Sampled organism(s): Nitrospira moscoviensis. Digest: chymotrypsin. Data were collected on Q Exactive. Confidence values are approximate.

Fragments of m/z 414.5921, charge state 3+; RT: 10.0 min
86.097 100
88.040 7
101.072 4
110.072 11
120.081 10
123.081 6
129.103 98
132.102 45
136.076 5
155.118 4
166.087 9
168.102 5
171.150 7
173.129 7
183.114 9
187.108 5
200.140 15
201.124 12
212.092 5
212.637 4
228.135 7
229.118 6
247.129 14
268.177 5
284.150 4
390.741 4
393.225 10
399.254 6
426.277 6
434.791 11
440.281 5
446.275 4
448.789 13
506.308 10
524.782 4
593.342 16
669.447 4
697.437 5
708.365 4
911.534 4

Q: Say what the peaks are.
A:
132.102	y1 +L
247.129	y2 +D
200.140	b2 +AK
669.447	b6
399.254	b7²⁺ +Q
448.789	b8²⁺ +V
229.118	y2-H2O
183.114	b2-NH3
212.637	b4-H2O²⁺
390.741	b7-NH3²⁺
228.135	int. VQ
86.097	L/I immonium
88.040	D immonium
101.072	Q immonium

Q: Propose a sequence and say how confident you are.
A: {"AKKNKVQVVDL": "secure"}
Looks chimeric with: KRM[Oxidation]TDSIRAF, charge 3, m/z 414.22; its peaks: y1 166.087, y3 393.225, y4 506.308, y5 593.342, y6 708.365